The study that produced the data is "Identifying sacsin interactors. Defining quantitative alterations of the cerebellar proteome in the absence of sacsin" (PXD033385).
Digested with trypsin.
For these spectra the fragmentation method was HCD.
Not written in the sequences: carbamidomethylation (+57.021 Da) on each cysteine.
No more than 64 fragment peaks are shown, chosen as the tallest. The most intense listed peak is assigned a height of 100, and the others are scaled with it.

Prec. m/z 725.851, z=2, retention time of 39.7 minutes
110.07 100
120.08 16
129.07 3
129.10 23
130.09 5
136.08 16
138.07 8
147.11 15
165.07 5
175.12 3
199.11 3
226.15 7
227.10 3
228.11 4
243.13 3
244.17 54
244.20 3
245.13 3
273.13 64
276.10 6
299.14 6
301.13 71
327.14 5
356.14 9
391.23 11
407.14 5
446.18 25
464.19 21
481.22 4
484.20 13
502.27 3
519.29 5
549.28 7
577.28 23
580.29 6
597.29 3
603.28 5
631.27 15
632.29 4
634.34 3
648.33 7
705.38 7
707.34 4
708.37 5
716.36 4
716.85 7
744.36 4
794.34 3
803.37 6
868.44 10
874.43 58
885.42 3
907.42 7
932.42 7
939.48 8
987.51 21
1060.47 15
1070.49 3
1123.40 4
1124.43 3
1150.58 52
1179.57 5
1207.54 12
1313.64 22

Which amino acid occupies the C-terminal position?
Lysine [K].

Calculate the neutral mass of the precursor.
With 1.00728 as the proton mass, (m/z − 1.00728) × 2 = 1449.687 Da.

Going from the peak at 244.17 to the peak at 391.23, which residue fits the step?
Delta = 147.06; match: phenylalanine (F) (residue mass 147.07).

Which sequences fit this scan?
- HYYLPEEQFPK | almost certain, 99%

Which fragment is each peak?
  110.07 Imm-H
  120.08 Imm-F
  129.10 y1-18
  130.09 y1-17
  136.08 Imm-Y
  147.11 y1
  199.11 int PE-28
  226.15 y2-18
  227.10 int PE
  244.17 y2
  245.13 int FP
  273.13 a2
  299.14 int YY-28
  301.13 b2
  327.14 int YY
  356.14 int PEE
  391.23 y3
  446.18 b3-18
  464.19 b3
  484.20 int PEEQ
  502.27 y4-17
  519.29 y4
  549.28 a4
  577.28 b4
  631.27 int PEEQF
  648.33 y5
  716.85 prec-18(2+)
  803.37 b6
  874.43 y7
  987.51 y8
  1060.47 b8
  1150.58 y9
  1207.54 b9
  1313.64 y10

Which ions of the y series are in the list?
y1, y2, y3, y4, y5, y7, y8, y9 and y10.

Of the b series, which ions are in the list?
b2, b3, b4, b6, b8 and b9.